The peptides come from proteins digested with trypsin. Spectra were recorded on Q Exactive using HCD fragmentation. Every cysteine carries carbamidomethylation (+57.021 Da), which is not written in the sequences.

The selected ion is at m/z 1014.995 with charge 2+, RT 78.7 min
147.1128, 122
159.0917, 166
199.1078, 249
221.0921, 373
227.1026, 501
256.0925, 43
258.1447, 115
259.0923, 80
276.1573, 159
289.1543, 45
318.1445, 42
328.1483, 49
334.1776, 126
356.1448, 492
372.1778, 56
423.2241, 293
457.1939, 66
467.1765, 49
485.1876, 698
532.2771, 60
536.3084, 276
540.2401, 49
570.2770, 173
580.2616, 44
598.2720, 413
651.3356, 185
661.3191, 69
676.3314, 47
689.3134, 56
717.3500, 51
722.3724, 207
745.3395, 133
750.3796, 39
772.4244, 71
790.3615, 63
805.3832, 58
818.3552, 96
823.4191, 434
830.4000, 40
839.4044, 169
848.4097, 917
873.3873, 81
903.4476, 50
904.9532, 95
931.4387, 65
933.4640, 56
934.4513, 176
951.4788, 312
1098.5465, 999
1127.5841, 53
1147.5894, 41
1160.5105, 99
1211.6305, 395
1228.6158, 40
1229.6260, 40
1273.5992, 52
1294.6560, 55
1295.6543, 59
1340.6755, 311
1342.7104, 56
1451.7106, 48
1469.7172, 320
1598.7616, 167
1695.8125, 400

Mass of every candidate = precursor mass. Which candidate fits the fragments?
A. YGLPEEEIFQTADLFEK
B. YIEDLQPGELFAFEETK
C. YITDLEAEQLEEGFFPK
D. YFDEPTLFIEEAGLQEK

Select A (YGLPEEEIFQTADLFEK).

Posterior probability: 99%
Annotated peaks:
y9+	1098.5465
y14++	848.4097
PEEE internal	485.1876
PE internal	227.1026
PEE internal	356.1448
y7+	823.4191
PEEEI internal	598.2720
y14+	1695.8125
y10+	1211.6305
b2+	221.0921
y12+	1469.7172
y8+	951.4788
y11+	1340.6755
y3+	423.2241
y4+	536.3084
PE-CO internal	199.1078
y6+	722.3724
y5+	651.3356
y8-NH3+	934.4513
y14-H2O++	839.4044
y13+	1598.7616
y2+	276.1573
PEEEIF internal	745.3395
b3+	334.1776
y1+	147.1128
y2-H2O+	258.1447
b7+	818.3552
y15++	904.9532
EE internal	259.0923
a6+	661.3191
b8+	931.4387
a7+	790.3615
y16++	933.4640
EEI internal	372.1778
b6+	689.3134
a8+	903.4476
y12-H2O+	1451.7106